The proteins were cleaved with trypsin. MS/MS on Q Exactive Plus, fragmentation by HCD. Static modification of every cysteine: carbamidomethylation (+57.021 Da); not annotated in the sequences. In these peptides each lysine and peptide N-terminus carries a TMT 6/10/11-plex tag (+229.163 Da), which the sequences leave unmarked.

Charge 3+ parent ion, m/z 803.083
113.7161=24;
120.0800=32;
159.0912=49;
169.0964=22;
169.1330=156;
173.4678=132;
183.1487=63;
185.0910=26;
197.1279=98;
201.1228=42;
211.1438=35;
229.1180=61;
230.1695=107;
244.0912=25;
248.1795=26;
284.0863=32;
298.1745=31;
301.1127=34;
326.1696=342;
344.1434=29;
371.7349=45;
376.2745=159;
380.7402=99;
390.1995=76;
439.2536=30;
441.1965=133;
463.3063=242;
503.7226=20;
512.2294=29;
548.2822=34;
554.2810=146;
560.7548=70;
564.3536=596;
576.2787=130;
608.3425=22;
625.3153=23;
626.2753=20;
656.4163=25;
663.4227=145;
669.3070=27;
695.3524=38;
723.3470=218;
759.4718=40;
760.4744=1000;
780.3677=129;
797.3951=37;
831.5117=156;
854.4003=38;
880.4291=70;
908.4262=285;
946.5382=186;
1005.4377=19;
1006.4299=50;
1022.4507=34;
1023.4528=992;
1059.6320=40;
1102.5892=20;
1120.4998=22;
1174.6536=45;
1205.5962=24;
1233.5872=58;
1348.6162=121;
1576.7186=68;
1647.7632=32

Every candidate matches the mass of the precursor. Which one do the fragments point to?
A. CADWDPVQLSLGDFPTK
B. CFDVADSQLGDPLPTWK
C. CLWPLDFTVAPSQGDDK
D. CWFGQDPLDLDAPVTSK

D; CWFGQDPLDLDAPVTSK.

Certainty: confident, 99%
Marked peaks: immonium F = 120.0800 | immonium W = 159.0912 | int(AP) = 169.0964 | int(PV-CO) = 169.1330 | int(PL-CO) = 183.1487 | int(PV) = 197.1279 | int(VT) = 201.1228 | int(PL) = 211.1438 | int(LD) = 229.1180 | cleaved tag = 230.1695 | int(QD) = 244.0912 | int(PVT) = 298.1745 | int(GQD) = 301.1127 | int(DPL) = 326.1696 | int(DLD) = 344.1434 | y5-H2O^2+ = 371.7349 | y1 = 376.2745 | y5^2+ = 380.7402 | b1 = 390.1995 | int(PLDL) = 439.2536 | int(DPLD) = 441.1965 | y2 = 463.3063 | a2 = 548.2822 | int(PLDLD) = 554.2810 | y3 = 564.3536 | b2 = 576.2787 | int(PLDLDA) = 625.3153 | y4 = 663.4227 | a3 = 695.3524 | b3 = 723.3470 | y5 = 760.4744 | b4 = 780.3677 | y6 = 831.5117 | a5 = 880.4291 | b5 = 908.4262 | y7 = 946.5382 | b6-H2O = 1005.4377 | b6-NH3 = 1006.4299 | b6 = 1023.4528 | b7 = 1120.4998 | y9 = 1174.6536 | a8 = 1205.5962 | b8 = 1233.5872 | b9 = 1348.6162 | b11 = 1576.7186 | b12 = 1647.7632